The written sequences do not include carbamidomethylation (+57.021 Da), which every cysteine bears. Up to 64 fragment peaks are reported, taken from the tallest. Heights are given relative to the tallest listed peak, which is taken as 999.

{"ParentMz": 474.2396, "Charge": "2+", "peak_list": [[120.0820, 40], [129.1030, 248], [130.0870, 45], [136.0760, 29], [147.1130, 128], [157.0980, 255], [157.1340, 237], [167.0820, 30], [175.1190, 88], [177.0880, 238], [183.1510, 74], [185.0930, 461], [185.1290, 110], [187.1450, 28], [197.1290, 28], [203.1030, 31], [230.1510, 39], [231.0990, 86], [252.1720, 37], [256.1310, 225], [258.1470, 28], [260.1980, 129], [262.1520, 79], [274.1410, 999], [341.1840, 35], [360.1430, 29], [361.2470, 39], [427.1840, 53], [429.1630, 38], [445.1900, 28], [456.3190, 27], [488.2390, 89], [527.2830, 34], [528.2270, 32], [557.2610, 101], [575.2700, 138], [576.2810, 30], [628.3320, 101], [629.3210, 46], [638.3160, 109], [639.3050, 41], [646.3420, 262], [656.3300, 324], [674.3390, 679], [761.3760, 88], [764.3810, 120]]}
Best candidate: KTEESVPSA
ID confidence: 99%
Not ruled out: none in contention
Modifications: none
Theoretical neutral mass: 946.4607 Da
Mass error: +4.1 ppm
Matched intensity: 66%
Backbone bonds with an ion: 5 of 8
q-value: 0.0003
Neutral mass: 946.465 Da
Order taken from the database: K1-T2, S8-A9
Peak identities:
internal PS-28: 157.10
internal PS-18: 167.08
y2: 177.09
internal PS: 185.09
internal VP: 197.13
internal TE-28: 203.10
b2: 230.15
internal TE: 231.10
y3-18: 256.13
y3: 274.14
b3-18: 341.18
internal TEE: 360.14
b4: 488.24
b5-18: 557.26
b5: 575.27
a6: 646.34
b6-18: 656.33
b6: 674.34

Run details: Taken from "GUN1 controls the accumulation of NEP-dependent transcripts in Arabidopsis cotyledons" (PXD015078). Organism of origin: Arabidopsis thaliana. Conditions of this sample: strain: Col-0; genotype: wild type; material: seedlings (cotyledons); treatment: none (no lincomycin); time: 6 days after sowing; extract: soluble protein fraction. The protease used was trypsin. The instrument in this experiment was Q Exactive.